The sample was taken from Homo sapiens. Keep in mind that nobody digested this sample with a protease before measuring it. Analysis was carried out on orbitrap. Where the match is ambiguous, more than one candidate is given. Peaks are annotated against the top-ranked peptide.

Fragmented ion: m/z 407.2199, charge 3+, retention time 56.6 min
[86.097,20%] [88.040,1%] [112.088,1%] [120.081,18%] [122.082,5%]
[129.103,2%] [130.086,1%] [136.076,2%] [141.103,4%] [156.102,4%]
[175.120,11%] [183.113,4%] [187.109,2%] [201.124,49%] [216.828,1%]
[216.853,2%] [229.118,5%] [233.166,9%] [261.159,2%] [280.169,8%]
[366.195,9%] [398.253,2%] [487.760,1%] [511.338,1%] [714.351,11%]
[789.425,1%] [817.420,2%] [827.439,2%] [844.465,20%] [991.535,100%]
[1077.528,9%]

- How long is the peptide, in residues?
  Residues: 10.

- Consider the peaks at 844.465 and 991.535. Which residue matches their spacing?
  Gap of 147.070 observed, consistent with residue mass 147.068 for phenylalanine (F).

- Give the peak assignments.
  - y1, 175.120
- y4^2, 280.169
- y6^2, 366.195
- y7, 844.465
- y8, 991.535
- b2, 229.118
- b7, 817.420
- y6-NH3, 714.351
- y7-NH3, 827.439
- y8-NH3^2, 487.760
- a1, 88.040
- a2, 201.124
- a7, 789.425
- int(IF-CO), 233.166
- int(IF), 261.159
- Imm-L/I, 86.097
- Imm-R-NH3, 112.088
- Imm-F, 120.081

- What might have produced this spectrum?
  DIFLGDRVER - confident, 99%

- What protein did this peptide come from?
  Lysine-specific demethylase 2B (KDM2B, Q8NHM5), residues 285 to 294.